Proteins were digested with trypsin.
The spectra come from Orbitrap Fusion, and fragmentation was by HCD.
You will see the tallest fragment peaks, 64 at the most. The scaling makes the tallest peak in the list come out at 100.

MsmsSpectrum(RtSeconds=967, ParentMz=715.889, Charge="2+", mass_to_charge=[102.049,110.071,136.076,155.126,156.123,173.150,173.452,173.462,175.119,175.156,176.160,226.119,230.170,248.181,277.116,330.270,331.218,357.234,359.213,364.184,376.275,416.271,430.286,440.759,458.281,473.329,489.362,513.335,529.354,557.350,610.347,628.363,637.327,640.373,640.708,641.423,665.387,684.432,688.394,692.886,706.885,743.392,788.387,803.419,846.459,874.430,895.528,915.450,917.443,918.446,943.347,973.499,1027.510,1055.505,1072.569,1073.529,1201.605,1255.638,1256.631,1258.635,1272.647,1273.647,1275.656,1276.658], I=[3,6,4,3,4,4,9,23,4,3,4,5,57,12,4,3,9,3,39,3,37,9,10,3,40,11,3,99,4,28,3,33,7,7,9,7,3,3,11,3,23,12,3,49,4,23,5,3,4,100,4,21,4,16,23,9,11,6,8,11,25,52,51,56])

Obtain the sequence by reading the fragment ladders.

The neutral mass is 1429.763 Da for the 2+ precursor at m/z 715.889.

Start at 19.018 (water plus a proton) and follow the y series from the C-terminus:
y1 376.275: +357.257 = K(+229.16)
y2 513.335: +137.060 = H
y3 628.363: +115.028 = D
y4 743.392: +115.029 = D
y5 874.430: +131.038 = M
y6 973.499: +99.069 = V
y7 1072.569: +99.070 = V
Between the last y ion and the whole peptide (MH+): 358.20 = E with the terminal +229.16

From the N-terminus, the b series, with one proton (1.007) as its origin:
b1 359.213: +358.206 = E with the terminal +229.16
b2 458.281: +99.068 = V
b3 557.350: +99.069 = V
b4 688.394: +131.044 = M
b5 803.419: +115.025 = D
b6 918.446: +115.027 = D
b7 1055.505: +137.059 = H
Gap from the last b ion to MH+ - H2O: 357.26 = K(+229.16)

The match is the peptide [TMT6plex]-EVVMDDHK[TMT6plex]. Its calculated mass is 1429.764 Da.

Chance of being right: 99%
Annotation: immonium H (110.07), tag ion (230.17), a1 (331.22), b1 (359.21), y1 (376.28), a2 (430.29), b2 (458.28), y2 (513.34), a3 (529.35), b3 (557.35), y3-H2O (610.35), y3 (628.36), b4 (688.39), p-H2O(2+) (706.89), y4 (743.39), b5 (803.42), y5 (874.43), b6 (918.45), y6 (973.50), a7 (1027.51), b7 (1055.51), y7 (1072.57)